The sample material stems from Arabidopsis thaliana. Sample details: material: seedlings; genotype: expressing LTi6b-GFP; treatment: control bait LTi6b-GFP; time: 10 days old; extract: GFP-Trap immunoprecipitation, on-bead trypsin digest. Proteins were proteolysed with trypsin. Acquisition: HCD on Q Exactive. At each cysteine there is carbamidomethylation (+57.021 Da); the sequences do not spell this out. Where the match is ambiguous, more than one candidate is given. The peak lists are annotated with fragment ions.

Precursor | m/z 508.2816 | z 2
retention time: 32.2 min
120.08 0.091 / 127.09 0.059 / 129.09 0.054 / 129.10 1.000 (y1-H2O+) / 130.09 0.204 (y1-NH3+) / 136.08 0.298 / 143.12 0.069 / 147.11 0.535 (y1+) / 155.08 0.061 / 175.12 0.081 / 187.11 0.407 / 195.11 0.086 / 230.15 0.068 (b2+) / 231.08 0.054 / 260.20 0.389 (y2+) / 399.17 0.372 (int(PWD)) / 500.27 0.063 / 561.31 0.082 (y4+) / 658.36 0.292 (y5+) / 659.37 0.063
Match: KTQPWDIK
Assignment confidence: very strong
Other candidates: -
Modifications: none
Theoretical neutral mass: 1014.5498 Da
Mass error: -1.2 ppm
Bonds covered: 5 of 7
Observed mass: 1014.549 Da
Order not shown by the fragments: K1-T2, W5-D6